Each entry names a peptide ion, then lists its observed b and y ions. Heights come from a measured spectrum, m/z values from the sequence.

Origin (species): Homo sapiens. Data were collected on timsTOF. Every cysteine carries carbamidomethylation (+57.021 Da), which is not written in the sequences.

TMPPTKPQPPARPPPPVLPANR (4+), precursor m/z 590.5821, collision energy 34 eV
(457.252 802) [y4]
(739.933 965) [y14²⁺]
(852.489 698) [y16²⁺]
(863.510 244) [y8]
(916.536 523) [y17²⁺]
(967.060 1000) [y18²⁺]
(1057.615 802) [y10]

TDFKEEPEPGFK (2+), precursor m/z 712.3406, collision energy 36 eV
(351.203 252) [y3]
(364.150 293) [b3]
(448.255 1000) [y4]
(577.298 276) [y5]
(621.288 211) [b5]
(674.351 382) [y6]
(750.330 589) [b6]
(803.393 203) [y7]
(847.383 350) [b7]
(932.436 191) [y8]
(976.426 167) [b8]
(1060.531 224) [y9]
(1130.500 236) [b10]
(1207.599 150) [y10]

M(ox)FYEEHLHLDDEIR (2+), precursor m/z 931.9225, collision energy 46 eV
(417.246 1000) [y3]
(458.174 617) [b3]
(532.273 321) [y4]
(587.217 704) [b4]
(647.299 753) [y5]
(760.384 827) [y6]
(897.442 271) [y7]
(1147.585 519) [y9]

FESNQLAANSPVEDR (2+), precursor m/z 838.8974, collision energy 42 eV
(277.118 401) [b2]
(419.188 312) [y3]
(518.257 166) [y4]
(606.252 306) [b5]
(615.310 255) [y5]
(702.342 312) [y6]
(719.336 1000) [b6]
(790.373 420) [b7]
(816.385 382) [y7]
(958.459 751) [y9]
(1071.543 223) [y10]
(1159.538 146) [b11]
(1199.601 478) [y11]

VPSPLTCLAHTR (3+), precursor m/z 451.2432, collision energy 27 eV
(284.160 818) [b3]
(381.213 398) [b4]
(413.226 1000) [y3]
(484.263 966) [y4]
(494.297 727) [b5]
(534.785 818) [y9²⁺]
(578.301 989) [y10²⁺]
(597.347 670) [y5]
(755.376 625) [b7]
(757.377 545) [y6]
(858.425 670) [y7]
(971.509 591) [y8]
(1068.562 409) [y9]

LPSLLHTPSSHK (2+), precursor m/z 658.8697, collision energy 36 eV
(284.172 279) [y2]
(555.289 383) [y5]
(661.403 1000) [b6]
(762.451 435) [b7]
(793.395 364) [y7]
(906.479 292) [y8]

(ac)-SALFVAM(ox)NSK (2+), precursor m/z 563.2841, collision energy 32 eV
(495.223 459) [y4]
(560.308 555) [b5]
(566.260 392) [y5]
(631.345 1000) [b6]
(665.329 387) [y6]
(778.380 359) [b7]
(925.481 292) [y8]

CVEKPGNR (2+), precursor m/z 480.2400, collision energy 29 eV
(289.162 667) [y2]
(346.183 1000) [y3]
(389.149 598) [b3]
(443.236 784) [y4]
(517.244 618) [b4]
(571.331 961) [y5]
(700.374 608) [y6]
(799.442 274) [y7]

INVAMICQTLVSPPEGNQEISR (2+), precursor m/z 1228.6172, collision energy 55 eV
(327.203 624) [b3]
(398.240 812) [b4]
(642.364 670) [b6]
(746.379 577) [y6]
(930.454 682) [b8]
(1126.549 365) [y10]
(1144.585 765) [b10]
(1213.581 965) [y11]
(1243.654 1000) [b11]
(1526.781 365) [y14]